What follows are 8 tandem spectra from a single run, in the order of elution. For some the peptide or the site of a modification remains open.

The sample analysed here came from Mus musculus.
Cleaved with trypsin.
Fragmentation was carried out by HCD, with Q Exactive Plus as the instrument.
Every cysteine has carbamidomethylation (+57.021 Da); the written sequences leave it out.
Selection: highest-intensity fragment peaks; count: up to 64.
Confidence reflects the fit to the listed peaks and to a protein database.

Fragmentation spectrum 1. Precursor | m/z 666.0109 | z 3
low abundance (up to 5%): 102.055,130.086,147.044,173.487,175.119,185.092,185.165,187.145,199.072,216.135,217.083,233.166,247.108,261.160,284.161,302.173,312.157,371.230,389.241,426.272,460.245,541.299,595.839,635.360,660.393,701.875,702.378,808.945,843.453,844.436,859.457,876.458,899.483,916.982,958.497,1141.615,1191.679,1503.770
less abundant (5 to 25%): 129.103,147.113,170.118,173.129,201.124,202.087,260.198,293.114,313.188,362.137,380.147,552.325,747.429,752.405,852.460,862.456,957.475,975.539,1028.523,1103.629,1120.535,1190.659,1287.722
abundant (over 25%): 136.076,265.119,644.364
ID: YESLTDPSKLDSGK[hydroxyisobutyryl]ELK [90%]
Modified residues: hydroxyisobutyrylation on K14; Taxon: Mus musculus; Residues the ladder does not order: G13-K14
Interpreted peaks: imm. E at 102.055; y1-H2O at 129.103; y1-NH3 at 130.086; imm. Y at 136.076; y1 at 147.113; int. SL-CO at 173.129; int. PS at 185.092; int. ES-H2O at 199.072; int. SL at 201.124; int. SK at 216.135; int. ES at 217.083; y2 at 260.198; a2 at 265.119; int. SLT-H2O at 284.161; b2 at 293.114; int. SLT at 302.173; int. PSK at 313.188; b3-H2O at 362.137; y3-H2O at 371.230; b3 at 380.147; y3 at 389.241; int. PSKL at 426.272; int. PSKLD at 541.299; y9^2 at 552.325; y10^2 at 595.839; y11-H2O^2 at 635.360; y11^2 at 644.364; y5 at 660.393; y12^2 at 701.875; y12^2 M+1 at 702.378; y6 at 747.429; y13^2 at 752.405; y14^2 at 808.945; y15-H2O^2 at 843.453; y15^2 at 852.460; y7 at 862.456; y16^2 at 916.982; y8 at 975.539; y9 at 1103.629; y10 at 1190.659; y11 at 1287.722

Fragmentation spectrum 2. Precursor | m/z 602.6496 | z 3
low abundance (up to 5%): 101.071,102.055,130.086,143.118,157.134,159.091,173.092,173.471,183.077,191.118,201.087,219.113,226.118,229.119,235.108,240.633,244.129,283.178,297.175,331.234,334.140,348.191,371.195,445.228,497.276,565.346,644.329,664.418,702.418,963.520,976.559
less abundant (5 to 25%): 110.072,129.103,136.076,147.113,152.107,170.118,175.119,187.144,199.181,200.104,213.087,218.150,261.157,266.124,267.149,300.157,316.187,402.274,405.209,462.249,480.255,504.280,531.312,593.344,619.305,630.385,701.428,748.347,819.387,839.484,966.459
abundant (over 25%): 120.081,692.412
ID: AQTK[hydroxyisobutyryl]EQADFAVEALAK [90%]
Modified residues: hydroxyisobutyrylation on K4; Taxon: Mus musculus; Residues the ladder does not order: A1-Q2, T3-E5, Q6-A7, D8-F9
Interpreted peaks: imm. Q at 101.071; imm. E at 102.055; imm. F at 120.081; y1-H2O at 129.103; y1-NH3 at 130.086; y1 at 147.113; b2-NH3 at 183.077; b2 at 200.104; y2 at 218.150; int. AVE at 300.157; y3 at 331.234; int. ADF at 334.140; int. AVEA at 371.195; y4 at 402.274; int. TK[hydroxyisobutyryl]E at 445.228; b4-H2O at 497.276; y5 at 531.312; y6 at 630.385; b5 at 644.329; y7 at 701.428; y9 at 963.520

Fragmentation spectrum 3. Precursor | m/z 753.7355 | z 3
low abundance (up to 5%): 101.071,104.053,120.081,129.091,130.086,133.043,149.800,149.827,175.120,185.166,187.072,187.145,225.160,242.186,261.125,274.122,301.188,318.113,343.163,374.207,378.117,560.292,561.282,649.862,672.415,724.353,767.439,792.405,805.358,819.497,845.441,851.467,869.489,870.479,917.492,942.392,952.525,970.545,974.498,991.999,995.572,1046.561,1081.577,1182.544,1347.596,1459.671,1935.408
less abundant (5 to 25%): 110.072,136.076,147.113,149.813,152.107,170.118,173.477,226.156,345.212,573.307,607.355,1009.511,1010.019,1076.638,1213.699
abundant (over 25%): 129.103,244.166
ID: LKGEMMDLQHGSLFLK[hydroxyisobutyryl]TPK [40%]
Interpreted peaks: imm. Q at 101.071; imm. M at 104.053; imm. H at 110.072; imm. F at 120.081; y1-H2O at 129.103; y1-NH3 at 130.086; y1 at 147.113; b2-NH3 at 225.160; y2-H2O at 226.156; b2 at 242.186; y2 at 244.166; int. GEM at 318.113; y3 at 345.212; int. MMD at 378.117; y10^2 at 607.355; b7 at 805.358; y6 at 819.497; y17^2 at 1009.511; y17^2 M+1 at 1010.019; y9 at 1076.638; y10 at 1213.699

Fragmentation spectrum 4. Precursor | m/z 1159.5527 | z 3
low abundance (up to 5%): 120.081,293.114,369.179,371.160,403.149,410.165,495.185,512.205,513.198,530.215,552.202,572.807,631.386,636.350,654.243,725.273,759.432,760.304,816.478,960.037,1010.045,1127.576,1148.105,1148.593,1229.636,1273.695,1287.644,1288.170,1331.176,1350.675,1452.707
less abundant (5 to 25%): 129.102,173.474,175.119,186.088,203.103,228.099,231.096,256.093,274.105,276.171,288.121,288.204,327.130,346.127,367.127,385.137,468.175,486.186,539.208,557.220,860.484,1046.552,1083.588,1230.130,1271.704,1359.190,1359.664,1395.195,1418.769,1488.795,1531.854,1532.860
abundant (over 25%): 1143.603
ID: TEDGTANAGSDYEFTEGTVIFKPGETQK[hydroxyisobutyryl]EIR [90%]
Modified residues: hydroxyisobutyrylation on K28; Residues the ladder does not order: T1-E2, T5-A8, G9-D11, T15-V19, G24-E25, K28-E29
Interpreted peaks: imm. F at 120.081; y1 at 175.119; int. AN at 186.088; a2 at 203.103; b2 at 231.096; int. DGT-H2O at 256.093; int. DGT at 274.105; int. FK at 276.171; int. TEG at 288.121; y2 at 288.204; int. YE at 293.114; b3 at 346.127; b4-H2O at 385.137; b4 at 403.149; b5-H2O at 486.186; b6-H2O at 557.220; y4 at 631.386; y10^2 at 636.350; y5 at 759.432; b8 at 760.304; y6 at 860.484; y17^2 at 1010.045; y8 at 1046.552; y18^2 at 1083.588; y9 at 1143.603; y19^2 at 1148.105; y20^2 at 1229.636; y20^2 M+1 at 1230.130; y10 at 1271.704; y23-NH3^2 at 1350.675; y23^2 at 1359.190; y11 at 1418.769; y12 at 1531.854; y12 M+1 at 1532.860

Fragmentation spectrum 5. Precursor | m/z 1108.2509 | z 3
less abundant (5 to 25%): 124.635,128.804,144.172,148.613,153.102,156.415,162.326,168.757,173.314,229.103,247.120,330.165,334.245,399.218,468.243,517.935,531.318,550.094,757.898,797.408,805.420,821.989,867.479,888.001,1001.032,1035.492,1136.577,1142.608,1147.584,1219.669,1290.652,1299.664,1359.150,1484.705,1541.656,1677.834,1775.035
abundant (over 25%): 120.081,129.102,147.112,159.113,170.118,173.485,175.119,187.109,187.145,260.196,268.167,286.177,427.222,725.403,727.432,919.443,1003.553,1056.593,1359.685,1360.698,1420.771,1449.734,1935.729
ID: SVVLMSHLGRPDGVPMPDK[hydroxyisobutyryl]YSLEPVAAELK via the M+1 peak [40%]
Interpreted peaks: y1-H2O at 129.102; y1 at 147.112; a2 at 159.113; b2 at 187.109; y2 at 260.196; b3-H2O at 268.167; b3 at 286.177; int. SLE at 330.165; int. PDK[hydroxyisobutyryl] at 427.222; int. PVAAE at 468.243; y5 at 531.318; y7 at 727.432; b8 at 867.479; y10 at 1056.593; y11 at 1219.669

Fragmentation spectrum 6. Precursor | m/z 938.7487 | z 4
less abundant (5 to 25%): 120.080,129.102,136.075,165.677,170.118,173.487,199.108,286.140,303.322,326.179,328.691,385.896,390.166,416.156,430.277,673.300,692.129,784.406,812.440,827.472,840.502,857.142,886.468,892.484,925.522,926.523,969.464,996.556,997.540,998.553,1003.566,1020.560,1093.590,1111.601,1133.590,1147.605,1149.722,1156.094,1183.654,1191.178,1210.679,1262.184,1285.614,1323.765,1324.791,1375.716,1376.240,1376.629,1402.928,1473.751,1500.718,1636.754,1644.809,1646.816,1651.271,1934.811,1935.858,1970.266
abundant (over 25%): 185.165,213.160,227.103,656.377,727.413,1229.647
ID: IVISDFHLAK[hydroxyisobutyryl]LEN[Deamidated]GLIKEPCGTPEYLAPEVVGR [40%]
Interpreted peaks: imm. F at 120.080; imm. Y at 136.075; a2 at 185.165; int. TP at 199.108; b2 at 213.160; int. EP at 227.103; int. N[Deamidated]GL at 286.140; y6^2 at 328.691; int. PEY at 390.166; y4 at 430.277; y6 at 656.377; y7 at 727.413; b13^2 at 784.406; b7 at 812.440; y8 at 840.502; b8 at 925.522; b8 M+1 at 926.523; b9 at 996.556; y9 at 1003.566; b10 at 1210.679; y11 at 1229.647; b22^2 at 1262.184; b11 at 1323.765; y15 at 1644.809

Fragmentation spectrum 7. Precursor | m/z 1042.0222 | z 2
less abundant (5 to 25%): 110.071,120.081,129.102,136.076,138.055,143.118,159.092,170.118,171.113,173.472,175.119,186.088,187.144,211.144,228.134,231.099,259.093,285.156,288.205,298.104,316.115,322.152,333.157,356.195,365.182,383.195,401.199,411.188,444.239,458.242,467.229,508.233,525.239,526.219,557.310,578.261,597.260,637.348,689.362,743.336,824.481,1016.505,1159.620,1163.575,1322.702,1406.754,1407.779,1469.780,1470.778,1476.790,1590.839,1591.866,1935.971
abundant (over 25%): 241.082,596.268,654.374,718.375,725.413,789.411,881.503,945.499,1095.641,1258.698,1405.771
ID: EEGLNAFYK[hydroxyisobutyryl]GVAPLWM[Oxidation]R [90%]
Modified residues: hydroxyisobutyrylation on K9 and oxidation on M16; Taxon: Mus musculus; Residues the ladder does not order: L4-A6, G10-V11, P13-L14
Interpreted peaks: imm. F at 120.081; imm. Y at 136.076; imm. W at 159.092; y1 at 175.119; int. GVA at 228.134; a2 at 231.099; b2-H2O at 241.082; b2 at 259.093; int. GLN at 285.156; b3-H2O at 298.104; b3 at 316.115; y2 at 322.152; int. NAF at 333.157; int. GLNA at 356.195; b4-H2O at 411.188; y3-CH4SO at 444.239; y3 at 508.233; b5-H2O at 525.239; b5-NH3 at 526.219; b6-H2O at 596.268; b6-NH3 at 597.260; y5-CH4SO at 654.374; y5 at 718.375; y6-CH4SO at 725.413; b7-H2O at 743.336; y6 at 789.411; y7-CH4SO at 824.481; y8-CH4SO at 881.503; y8 at 945.499; y9-CH4SO at 1095.641; y9 at 1159.620; y10-CH4SO at 1258.698; y10 at 1322.702; y11-CH4SO at 1405.771; y11 at 1469.780; y11 M+1 at 1470.778; y13-CH4SO at 1590.839; y16-H2O at 1935.971

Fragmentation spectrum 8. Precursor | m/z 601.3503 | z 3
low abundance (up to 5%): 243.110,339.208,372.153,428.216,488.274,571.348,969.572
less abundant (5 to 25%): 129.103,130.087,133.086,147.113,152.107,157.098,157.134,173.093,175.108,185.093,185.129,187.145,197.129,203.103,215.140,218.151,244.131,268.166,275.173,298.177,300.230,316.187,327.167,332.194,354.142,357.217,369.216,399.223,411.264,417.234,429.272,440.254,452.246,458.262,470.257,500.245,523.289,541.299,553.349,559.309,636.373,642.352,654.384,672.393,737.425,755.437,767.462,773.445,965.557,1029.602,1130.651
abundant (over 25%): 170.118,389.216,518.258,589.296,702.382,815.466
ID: TTLTAAITK[hydroxyisobutyryl]ILAEGGGAK [90%]
Modified residues: hydroxyisobutyrylation on K9; Taxon: Mus musculus; Residues the ladder does not order: none
Interpreted peaks: y1-H2O at 129.103; y1-NH3 at 130.087; y1 at 147.113; int. AI-CO at 157.134; int. TA at 173.093; a2 at 175.108; b2-H2O at 185.093; int. AI at 185.129; int. TL-CO at 187.145; int. TL-H2O at 197.129; b2 at 203.103; int. TL at 215.140; y2 at 218.151; int. GGGA at 243.110; int. TAA at 244.131; y3 at 275.173; b3-H2O at 298.177; b3 at 316.187; y4 at 332.194; int. LTAA at 357.217; y5 at 389.216; b4-H2O at 399.223; int. ITK[hydroxyisobutyryl]-H2O at 411.264; b4 at 417.234; int. ITK[hydroxyisobutyryl] at 429.272; b5-H2O at 470.257; b5 at 488.274; y6-H2O at 500.245; y6 at 518.258; b6-H2O at 541.299; b6 at 559.309; y7 at 589.296; b7-H2O at 654.384; b7 at 672.393; y8 at 702.382; b8-H2O at 755.437; b8 at 773.445; y9 at 815.466; b9-H2O at 969.572; y10 at 1029.602; y11 at 1130.651